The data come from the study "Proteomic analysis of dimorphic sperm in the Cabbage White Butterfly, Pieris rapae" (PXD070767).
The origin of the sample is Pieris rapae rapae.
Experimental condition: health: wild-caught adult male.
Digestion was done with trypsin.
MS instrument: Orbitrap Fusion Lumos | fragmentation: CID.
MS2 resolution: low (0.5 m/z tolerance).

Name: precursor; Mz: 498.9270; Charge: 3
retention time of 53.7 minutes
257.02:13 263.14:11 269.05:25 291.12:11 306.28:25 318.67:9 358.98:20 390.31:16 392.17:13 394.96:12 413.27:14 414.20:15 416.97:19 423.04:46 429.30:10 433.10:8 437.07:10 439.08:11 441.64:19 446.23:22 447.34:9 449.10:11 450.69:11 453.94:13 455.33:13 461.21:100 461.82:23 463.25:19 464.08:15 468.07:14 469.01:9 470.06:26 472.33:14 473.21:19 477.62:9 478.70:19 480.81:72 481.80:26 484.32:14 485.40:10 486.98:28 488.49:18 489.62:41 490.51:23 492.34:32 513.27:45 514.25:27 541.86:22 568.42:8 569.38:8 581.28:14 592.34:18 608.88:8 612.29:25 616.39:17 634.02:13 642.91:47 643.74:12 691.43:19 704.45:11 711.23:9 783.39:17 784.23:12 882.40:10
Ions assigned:
* 358.98 = b7++ or y3
* 390.31 = y7++
* 413.27 = b4
* 461.21 = y13+++
* 492.34 = y9++
* 541.86 = y10++
* 592.34 = y11++
* 642.91 = y12++
* 691.43 = y13++
Candidate: LPTTVGFPAHDPSR - confident, 99%
Modified residues: none | Elemental formula: C67H103N19O20 | Error: -2.3 ppm | Intensity explained: 23% | Order not shown by the fragments: G6-F7, P8-R14